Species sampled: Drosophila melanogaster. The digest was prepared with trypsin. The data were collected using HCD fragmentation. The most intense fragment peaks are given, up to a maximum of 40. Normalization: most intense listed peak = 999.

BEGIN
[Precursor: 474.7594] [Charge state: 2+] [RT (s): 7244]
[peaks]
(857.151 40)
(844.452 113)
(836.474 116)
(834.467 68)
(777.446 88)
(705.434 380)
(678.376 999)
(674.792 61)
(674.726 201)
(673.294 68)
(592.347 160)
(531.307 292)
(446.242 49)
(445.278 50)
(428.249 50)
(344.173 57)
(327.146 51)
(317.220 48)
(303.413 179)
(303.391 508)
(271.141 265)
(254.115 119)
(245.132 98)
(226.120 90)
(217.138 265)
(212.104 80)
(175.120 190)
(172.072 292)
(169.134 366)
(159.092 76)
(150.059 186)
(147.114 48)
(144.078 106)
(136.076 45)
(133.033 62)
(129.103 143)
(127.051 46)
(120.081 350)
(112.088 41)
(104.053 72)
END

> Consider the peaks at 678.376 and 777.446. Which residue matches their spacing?
Measured gap 99.070 versus residue mass 99.068: a match to valine (V).

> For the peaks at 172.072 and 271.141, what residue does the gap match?
Measured gap 99.069 versus residue mass 99.068: a match to valine (V).

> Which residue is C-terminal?
Arginine (R)

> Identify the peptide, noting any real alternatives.
1. NGVFGLWR | 0.99

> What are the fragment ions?
y1 +R: 175.120
y4 +GLW: 531.307
y5 +F: 678.376
y6 +V: 777.446
y7 +G: 834.467
b2 +NG: 172.072
b3 +V: 271.141
y2-NH3: 344.173
b3-NH3: 254.115
a2: 144.078
Imm-R-NH3: 112.088
Imm-F: 120.081
Imm-W: 159.092
Looks chimeric with: LMLFQGLK (2+), giving y1 147.114, b2 245.132, y3 317.220, y4 445.278, y5 592.347, y6 705.434, y7 836.474